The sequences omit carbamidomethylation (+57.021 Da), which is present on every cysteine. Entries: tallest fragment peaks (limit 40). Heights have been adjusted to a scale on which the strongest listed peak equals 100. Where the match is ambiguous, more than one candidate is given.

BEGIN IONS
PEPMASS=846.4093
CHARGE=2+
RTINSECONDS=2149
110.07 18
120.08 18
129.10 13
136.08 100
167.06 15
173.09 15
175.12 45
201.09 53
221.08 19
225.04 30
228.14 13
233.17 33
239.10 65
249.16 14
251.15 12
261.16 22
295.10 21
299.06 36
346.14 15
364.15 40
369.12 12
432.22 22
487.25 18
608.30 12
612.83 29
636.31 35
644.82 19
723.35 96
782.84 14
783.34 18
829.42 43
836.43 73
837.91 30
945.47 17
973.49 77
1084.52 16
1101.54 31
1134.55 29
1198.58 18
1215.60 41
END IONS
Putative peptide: EAYLNQHLSGFGAER (99%)
Modifications: none
Error: -1.4 ppm
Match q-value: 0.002
Protein's organism: Homo sapiens
Precursor neutral mass: 1690.804 Da
Order not fixed by the main ion series: E1-A2, G10-F11, G12-E14
Labelled peaks:
Y immonium	136.08
y7	723.35
y9	973.49
y8	836.43
b2	201.09
y1	175.12
y11	1215.60
b3	364.15
y6	636.31
y10	1101.54
precursor-NH3++	837.91
y4	432.22
H immonium	110.07
y9++	487.25
F immonium	120.08
y10-NH3	1084.52
a2	173.09
b3-H2O	346.14
internal LN	228.14
y11++	608.30
internal HL	251.15

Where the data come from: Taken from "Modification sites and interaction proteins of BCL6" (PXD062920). The sample under study is from Homo sapiens. The digestion used trypsin. Instrument and fragmentation method: Orbitrap Fusion Lumos, HCD.